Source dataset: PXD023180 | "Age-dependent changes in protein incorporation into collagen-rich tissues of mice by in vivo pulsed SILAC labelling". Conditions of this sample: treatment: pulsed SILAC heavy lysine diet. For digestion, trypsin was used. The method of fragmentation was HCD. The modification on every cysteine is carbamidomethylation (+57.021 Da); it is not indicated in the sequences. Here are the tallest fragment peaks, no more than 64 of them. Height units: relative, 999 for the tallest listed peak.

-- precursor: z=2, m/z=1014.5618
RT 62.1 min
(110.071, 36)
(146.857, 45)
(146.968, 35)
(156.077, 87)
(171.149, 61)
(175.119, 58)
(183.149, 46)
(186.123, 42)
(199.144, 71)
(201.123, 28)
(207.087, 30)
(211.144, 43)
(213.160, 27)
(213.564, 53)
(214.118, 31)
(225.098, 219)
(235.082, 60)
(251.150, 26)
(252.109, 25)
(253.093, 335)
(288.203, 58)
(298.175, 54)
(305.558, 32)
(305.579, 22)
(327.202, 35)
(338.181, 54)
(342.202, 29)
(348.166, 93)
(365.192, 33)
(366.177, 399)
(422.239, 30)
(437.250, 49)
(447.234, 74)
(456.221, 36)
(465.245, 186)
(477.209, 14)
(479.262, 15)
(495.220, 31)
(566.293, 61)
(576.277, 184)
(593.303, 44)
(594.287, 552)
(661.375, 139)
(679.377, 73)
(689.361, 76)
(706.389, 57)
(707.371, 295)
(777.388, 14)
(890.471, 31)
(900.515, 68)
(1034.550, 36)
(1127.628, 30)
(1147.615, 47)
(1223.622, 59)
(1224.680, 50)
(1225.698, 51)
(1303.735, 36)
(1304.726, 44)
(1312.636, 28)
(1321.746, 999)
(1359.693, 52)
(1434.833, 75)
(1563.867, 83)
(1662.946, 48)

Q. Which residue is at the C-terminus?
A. R (arginine).

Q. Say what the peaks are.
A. y1 (175.119), y2 (288.203), y8 (900.515), y12 (1321.746), y12++ (661.375), y13 (1434.833), y14 (1563.867), y15 (1662.946), b2 (253.093), b3 (366.177), b4 (465.245), b5 (594.287), b6 (707.371), y12-H2O (1303.735), y12-NH3 (1304.726), b2-H2O (235.082), b3-H2O (348.166), b4-H2O (447.234), b5-H2O (576.277), b6-H2O (689.361), a2 (225.098), a3 (338.181), a4 (437.250), a5 (566.293), a6 (679.377), int IP-CO (183.149), int SL (201.123), int IP (211.144), int LV (213.160), int HL (251.150), int LPS (298.175), int LVE (342.202), int IPPN (422.239), int HLVE (479.262), imm H (110.071)

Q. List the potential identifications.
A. DHLVEIPPNLPSSLVELR [99%]

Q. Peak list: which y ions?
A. y1, y2, y8, y12, y13, y14 and y15.

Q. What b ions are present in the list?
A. b2, b3, b4, b5 and b6.

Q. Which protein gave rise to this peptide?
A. Biglycan (Bgn, Q3TAF9), residues 149 to 166.